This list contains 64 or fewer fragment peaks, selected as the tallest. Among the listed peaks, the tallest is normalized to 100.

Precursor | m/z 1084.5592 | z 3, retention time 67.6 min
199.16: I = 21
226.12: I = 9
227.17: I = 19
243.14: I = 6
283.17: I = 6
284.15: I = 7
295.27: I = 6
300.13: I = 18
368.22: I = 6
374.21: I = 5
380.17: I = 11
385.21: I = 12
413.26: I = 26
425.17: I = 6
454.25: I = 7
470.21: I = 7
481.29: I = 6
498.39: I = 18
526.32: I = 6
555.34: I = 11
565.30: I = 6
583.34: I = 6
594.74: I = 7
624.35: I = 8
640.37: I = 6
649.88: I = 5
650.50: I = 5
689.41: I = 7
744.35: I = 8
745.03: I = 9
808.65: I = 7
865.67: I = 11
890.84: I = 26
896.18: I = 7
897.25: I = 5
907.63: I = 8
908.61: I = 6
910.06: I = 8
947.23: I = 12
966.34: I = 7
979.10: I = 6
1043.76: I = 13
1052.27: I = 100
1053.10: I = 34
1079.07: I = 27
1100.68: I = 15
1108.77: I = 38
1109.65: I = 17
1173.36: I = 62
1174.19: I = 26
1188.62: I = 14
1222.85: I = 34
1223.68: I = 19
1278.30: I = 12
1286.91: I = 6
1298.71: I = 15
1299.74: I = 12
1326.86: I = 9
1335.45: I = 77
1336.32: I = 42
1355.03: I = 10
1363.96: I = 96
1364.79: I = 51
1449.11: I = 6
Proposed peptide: ILEGLGPQVELPLYNQPSDTRQYHENIK - confident, 99%
Chemical formula: C145H227N39O46
Monoisotopic mass: 3250.6622 Da
Explained intensity: 58%
Cleavages seen: 15 of 27
Taxon: Mus musculus
Annotated peaks:
199.16: I = 21 "a2"
226.12: I = 9 "?"
227.17: I = 19 "b2"
243.14: I = 6 "?"
283.17: I = 6 "?"
284.15: I = 7 "?"
295.27: I = 6 "?"
300.13: I = 18 "?"
368.22: I = 6 "?"
374.21: I = 5 "y3"
380.17: I = 11 "?"
385.21: I = 12 "a4"
413.26: I = 26 "b4"
425.17: I = 6 "?"
454.25: I = 7 "?"
470.21: I = 7 "?"
481.29: I = 6 "?"
498.39: I = 18 "a5"
526.32: I = 6 "b5"
555.34: I = 11 "a6"
565.30: I = 6 "b6-H2O"
583.34: I = 6 "b6"
594.74: I = 7 "y9++"
624.35: I = 8 "?"
640.37: I = 6 "y5"
649.88: I = 5 "?"
650.50: I = 5 "?"
689.41: I = 7 "?"
744.35: I = 8 "y12++"
745.03: I = 9 "?"
808.65: I = 7 "?"
865.67: I = 11 "y14++"
890.84: I = 26 "y22+++"
896.18: I = 7 "?"
897.25: I = 5 "?"
907.63: I = 8 "b9"
908.61: I = 6 "?"
910.06: I = 8 "?"
947.23: I = 12 "y15++ or y24+++"
966.34: I = 7 "?"
979.10: I = 6 "?"
1043.76: I = 13 "?"
1052.27: I = 100 "y17++"
1053.10: I = 34 "?"
1079.07: I = 27 "?"
1100.68: I = 15 "?"
1108.77: I = 38 "y18++"
1109.65: I = 17 "?"
1173.36: I = 62 "y19++"
1174.19: I = 26 "?"
1188.62: I = 14 "y9"
1222.85: I = 34 "y20++"
1223.68: I = 19 "?"
1278.30: I = 12 "?"
1286.91: I = 6 "y21++"
1298.71: I = 15 "?"
1299.74: I = 12 "?"
1326.86: I = 9 "?"
1335.45: I = 77 "y22++"
1336.32: I = 42 "?"
1355.03: I = 10 "y23-H2O++ or y23-NH3++"
1363.96: I = 96 "y23++"
1364.79: I = 51 "?"
1449.11: I = 6 "y25++"

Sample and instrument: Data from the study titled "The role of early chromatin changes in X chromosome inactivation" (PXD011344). The origin of the sample is Mus musculus. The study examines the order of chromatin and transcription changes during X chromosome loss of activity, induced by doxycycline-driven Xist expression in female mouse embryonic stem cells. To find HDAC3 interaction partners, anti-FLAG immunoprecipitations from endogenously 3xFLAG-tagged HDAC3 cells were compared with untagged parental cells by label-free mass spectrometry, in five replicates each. Sample details: strain: TX1072 female embryonic stem cell line or derived clone; material: embryonic stem cell nuclear extract; extract: anti-FLAG immunoprecipitation, on-bead digest. Proteins were digested with trypsin. Instrument: Orbitrap Fusion (fragmentation by HCD). Expect fragment mass errors of up to 0.5 m/z.